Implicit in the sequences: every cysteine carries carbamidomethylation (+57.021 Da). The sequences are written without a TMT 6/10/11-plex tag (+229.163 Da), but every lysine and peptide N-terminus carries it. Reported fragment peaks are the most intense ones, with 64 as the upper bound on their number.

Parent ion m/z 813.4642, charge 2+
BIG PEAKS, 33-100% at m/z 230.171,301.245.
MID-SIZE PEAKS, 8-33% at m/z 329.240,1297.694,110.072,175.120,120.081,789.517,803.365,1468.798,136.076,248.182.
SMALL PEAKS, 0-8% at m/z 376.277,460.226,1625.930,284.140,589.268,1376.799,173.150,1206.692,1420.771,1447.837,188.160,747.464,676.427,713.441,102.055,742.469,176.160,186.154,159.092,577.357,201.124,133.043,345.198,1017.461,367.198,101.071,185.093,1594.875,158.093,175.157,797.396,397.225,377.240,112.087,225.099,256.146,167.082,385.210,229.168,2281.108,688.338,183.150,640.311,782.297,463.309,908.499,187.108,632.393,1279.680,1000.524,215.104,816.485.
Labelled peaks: y1 +R at 175.120 | y8 at 1000.524 | y11 +PSL at 1297.694 | b1 +V at 329.240 | b5 at 713.441 | y1-17 at 158.093 | y6-17 at 797.396 | y11-18 at 1279.680 | a1 at 301.245 | prec at 1625.930 | internal-PSLS at 385.210 | internal-PWL at 397.225 | internal-PWLQD at 640.311 | immonium Q at 101.071 | immonium R-17 at 112.087 | immonium W at 159.092 | intact tag at 230.171
Sequence: VPSLSVPWLQDR, 90%
Formula: C72[13C]4H121N18[15N]O20 | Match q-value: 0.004 | Protein's organism: Homo sapiens | Precursor neutral mass: 1624.914 Da

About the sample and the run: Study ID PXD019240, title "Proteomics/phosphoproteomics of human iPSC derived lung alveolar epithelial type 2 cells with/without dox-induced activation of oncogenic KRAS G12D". Sampled organism(s): Homo sapiens. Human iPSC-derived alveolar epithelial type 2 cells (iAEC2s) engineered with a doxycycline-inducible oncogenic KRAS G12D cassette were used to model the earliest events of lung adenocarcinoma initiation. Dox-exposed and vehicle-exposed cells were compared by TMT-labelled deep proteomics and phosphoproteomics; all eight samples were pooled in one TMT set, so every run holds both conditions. The peptides result from digestion with trypsin. Note that the instrument was Q Exactive HF-X. These are deconvoluted peaks, so an ion of higher charge, the precursor included, can appear at its 1+ m/z.